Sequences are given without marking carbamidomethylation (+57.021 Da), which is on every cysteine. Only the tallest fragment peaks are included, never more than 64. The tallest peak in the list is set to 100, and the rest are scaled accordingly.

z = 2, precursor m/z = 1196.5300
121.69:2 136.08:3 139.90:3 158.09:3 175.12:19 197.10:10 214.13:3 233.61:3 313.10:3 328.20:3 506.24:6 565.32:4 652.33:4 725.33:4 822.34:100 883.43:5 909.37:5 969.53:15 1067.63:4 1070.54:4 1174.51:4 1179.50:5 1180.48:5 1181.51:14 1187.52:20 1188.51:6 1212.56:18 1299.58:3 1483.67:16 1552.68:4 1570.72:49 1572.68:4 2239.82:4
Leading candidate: GRYENSDSPSSPTMSGSSGYGLR - 0.90
Mods: none
Explained intensity: 79%
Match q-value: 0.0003
Species: Neurospora crassa
Measured neutral mass: 2391.045 Da
Order not fixed by the main ion series: G1-R2, Y3-E4, N5-D7, P9-S10, P12-M14, S15-S17, G19-L22
Peak identities:
822.34,b7
1570.72,y16
1187.52,parent-H2O^2
175.12,y1
1212.56,y12
1483.67,y15
197.10,b2-NH3
506.24,b4
883.43,y9
1180.48,b11
909.37,b8
1552.68,y16-H2O
565.32,y5
652.33,y6
214.13,b2
328.20,y3-NH3
1299.58,y13
136.08,immonium Y
158.09,y1-NH3

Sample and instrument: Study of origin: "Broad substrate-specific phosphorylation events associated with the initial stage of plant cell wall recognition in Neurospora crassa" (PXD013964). The sample comes from Neurospora crassa. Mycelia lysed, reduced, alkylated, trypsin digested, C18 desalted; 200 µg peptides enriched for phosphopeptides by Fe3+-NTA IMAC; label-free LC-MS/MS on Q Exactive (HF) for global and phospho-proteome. enzyme=trypsin.